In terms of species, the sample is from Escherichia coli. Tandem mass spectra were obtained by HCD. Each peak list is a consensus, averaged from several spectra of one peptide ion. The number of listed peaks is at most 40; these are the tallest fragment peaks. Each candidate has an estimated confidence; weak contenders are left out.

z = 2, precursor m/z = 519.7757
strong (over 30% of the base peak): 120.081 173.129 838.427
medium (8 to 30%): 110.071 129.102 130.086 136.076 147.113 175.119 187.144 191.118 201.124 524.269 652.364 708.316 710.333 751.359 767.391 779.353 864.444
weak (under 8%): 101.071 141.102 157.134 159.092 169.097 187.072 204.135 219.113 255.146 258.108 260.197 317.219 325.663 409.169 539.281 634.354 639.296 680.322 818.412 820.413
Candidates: {"SLADIGEALK plus a sodium ion in place of a proton (+21.982 Da), site not determined": "almost certain, 99%"}
Protein match: Succinate--CoA ligase [ADP-forming] subunit alpha (sucD, P0AGE9)
Annotation:
| m/z | ion |
|---|---|
| 129.102 | y1-H2O |
| 130.086 | y1-NH3 |
| 147.113 | y1 |
| 173.129 | a2 |
| 187.072 | int(AD) |
| 201.124 | b2 |
| 260.197 | y2 |
| 539.281 | y5 |
| 634.354 | y6-H2O |
| 652.364 | y6 |
| 680.322 | a7 |
| 708.316 | b7 |
| 751.359 | a8 |
| 767.391 | y7 |
| 779.353 | b8 |
| 820.413 | y8-H2O |
| 838.427 | y8 |